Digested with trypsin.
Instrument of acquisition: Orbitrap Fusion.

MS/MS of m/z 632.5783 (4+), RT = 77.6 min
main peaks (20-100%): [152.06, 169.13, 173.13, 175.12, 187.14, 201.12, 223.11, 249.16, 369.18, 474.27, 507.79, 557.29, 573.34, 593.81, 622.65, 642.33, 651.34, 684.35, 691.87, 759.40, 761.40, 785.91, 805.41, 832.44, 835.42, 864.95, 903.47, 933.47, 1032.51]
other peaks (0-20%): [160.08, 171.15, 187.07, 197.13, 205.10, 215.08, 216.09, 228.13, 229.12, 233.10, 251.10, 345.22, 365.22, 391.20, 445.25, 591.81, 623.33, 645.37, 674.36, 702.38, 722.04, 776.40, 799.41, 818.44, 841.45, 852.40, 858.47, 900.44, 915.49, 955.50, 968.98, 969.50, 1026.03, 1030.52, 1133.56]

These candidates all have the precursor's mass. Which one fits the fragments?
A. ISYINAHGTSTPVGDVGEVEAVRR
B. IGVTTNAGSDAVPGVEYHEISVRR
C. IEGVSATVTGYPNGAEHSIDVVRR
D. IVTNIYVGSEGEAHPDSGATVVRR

A, i.e. ISYINAHGTSTPVGDVGEVEAVRR.

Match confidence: 99%
Fragment annotation: 169.13 -> int(PV-CO), 173.13 -> a2, 175.12 -> y1, 187.07 -> int(GE), 197.13 -> int(PV), 201.12 -> b2, 223.11 -> int(SY-CO), 228.13 -> int(IN), 229.12 -> int(EV), 251.10 -> int(SY), 365.22 -> y6^2+, 369.18 -> int(PVGD), 391.20 -> b7-H2O^2+, 507.79 -> y9^2+, 593.81 -> y11^2+, 622.65 -> y18^3+, 684.35 -> y20^3+, 691.87 -> y13^2+, 722.04 -> y21^3+, 776.40 -> y22^3+, 785.91 -> y15^2+, 799.41 -> b7, 805.41 -> y23^3+, 835.42 -> b17^2+, 841.45 -> y7-NH3, 858.47 -> y7, 864.95 -> y17^2+, 915.49 -> y8, 933.47 -> y18^2+, 968.98 -> y19^2+, 1026.03 -> y20^2+